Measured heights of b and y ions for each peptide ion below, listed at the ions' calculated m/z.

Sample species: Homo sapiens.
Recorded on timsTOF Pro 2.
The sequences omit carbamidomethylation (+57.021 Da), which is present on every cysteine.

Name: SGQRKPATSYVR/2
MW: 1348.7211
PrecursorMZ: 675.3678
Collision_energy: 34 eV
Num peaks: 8
429.22 100 b4
557.32 51 b5
625.33 22 y5
654.37 20 b6
793.42 86 y7
826.45 20 b8
921.52 45 y8
1175.62 43 b11

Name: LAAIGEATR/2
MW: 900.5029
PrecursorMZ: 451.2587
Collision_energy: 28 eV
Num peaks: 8
256.17 28 b3
347.20 31 y3
369.25 23 b4
476.25 34 y4
533.27 100 y5
646.35 49 y6
717.39 62 y7
788.43 22 y8

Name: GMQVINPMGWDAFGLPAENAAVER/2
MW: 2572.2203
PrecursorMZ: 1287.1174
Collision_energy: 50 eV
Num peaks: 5
416.20 45 b4
474.27 75 y4
529.28 100 b5
956.48 19 y9
1344.69 19 y13

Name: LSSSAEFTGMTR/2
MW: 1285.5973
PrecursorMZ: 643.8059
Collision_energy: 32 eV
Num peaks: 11
288.16 35 b3
407.21 70 y3
464.23 67 y4
565.28 47 y5
712.34 100 y6
841.39 68 y7
912.42 18 y8
999.46 17 y9
1011.45 65 b10
1086.49 32 y10
1173.52 45 y11

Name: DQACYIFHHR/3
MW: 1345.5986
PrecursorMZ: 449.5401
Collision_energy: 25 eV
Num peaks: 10
225.12 19 y3++
312.18 64 y2
355.20 59 y5++
436.73 100 y6++
449.24 72 y3
516.75 32 y7++
552.26 41 y8++
596.31 55 y4
709.39 68 y5
872.45 32 y6

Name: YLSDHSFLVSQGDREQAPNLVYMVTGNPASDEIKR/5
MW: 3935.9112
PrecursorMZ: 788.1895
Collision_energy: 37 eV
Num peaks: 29
374.20 28 y6++
458.25 20 y8++
515.27 9 y9++
531.77 100 b9++
543.78 56 y10++
545.34 22 y4
594.30 76 y11++
616.27 12 b5
643.84 38 y12++
660.37 46 y5
703.30 48 b6
709.36 41 y13++
747.40 24 y6
790.89 37 y14++
818.44 25 y7
915.49 38 y8
931.94 41 b16++
963.46 49 b8
967.46 23 b17++
1062.53 10 b9
1073.00 21 b19++
1086.55 34 y10
1129.55 40 b20++
1166.58 27 y21++
1179.08 13 b21++
1187.60 10 y11
1286.67 20 y12
1326.13 27 b23++
1334.64 20 b12

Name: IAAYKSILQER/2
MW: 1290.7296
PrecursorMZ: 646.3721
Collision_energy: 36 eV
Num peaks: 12
256.17 58 b3
419.23 49 b4
432.22 47 y3
545.30 34 y4
634.36 9 b6
658.39 35 y5
745.42 100 y6
747.44 52 b7
873.52 89 y7
1036.58 51 y8
1107.62 24 y9
1178.65 17 y10

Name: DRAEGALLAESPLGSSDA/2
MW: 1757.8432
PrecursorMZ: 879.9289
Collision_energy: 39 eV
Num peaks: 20
272.14 14 b2
292.11 28 y3
379.15 54 y4
436.17 12 y5
472.22 37 b4
529.24 27 b5
549.25 14 y6
600.27 61 b6
646.30 98 y7
713.36 100 b7
733.34 88 y8
826.44 55 b8
862.38 87 y9
897.48 57 b9
933.42 28 y10
1026.52 63 b10
1046.50 34 y11
1113.55 70 b11
1323.69 13 b13
1380.71 53 b14

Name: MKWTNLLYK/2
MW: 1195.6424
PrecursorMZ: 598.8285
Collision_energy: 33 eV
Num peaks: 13
260.14 51 b2
310.18 100 y2
423.26 71 y3
446.22 12 b3
536.34 27 y4
547.27 31 b4
650.39 28 y5
751.43 30 y6
774.40 27 b6
887.48 31 b7
937.51 48 y7
1050.54 16 b8
1065.61 58 y8

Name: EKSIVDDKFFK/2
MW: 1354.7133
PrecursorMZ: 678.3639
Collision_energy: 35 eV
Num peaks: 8
441.25 32 y3
458.26 54 b4
569.34 51 y4
672.36 68 b6
684.37 21 y5
799.40 69 y6
898.47 37 y7
1098.58 100 y9

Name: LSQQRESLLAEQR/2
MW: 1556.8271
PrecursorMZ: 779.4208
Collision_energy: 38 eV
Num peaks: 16
303.18 100 y2
329.18 49 b3
432.22 38 y3
503.26 73 y4
613.34 56 b5
616.34 54 y5
729.43 75 y6
816.46 78 y7
829.42 33 b7
942.50 35 b8
945.50 35 y8
1055.58 51 b9
1101.60 16 y9
1126.62 38 b10
1255.66 16 b11
1383.72 19 b12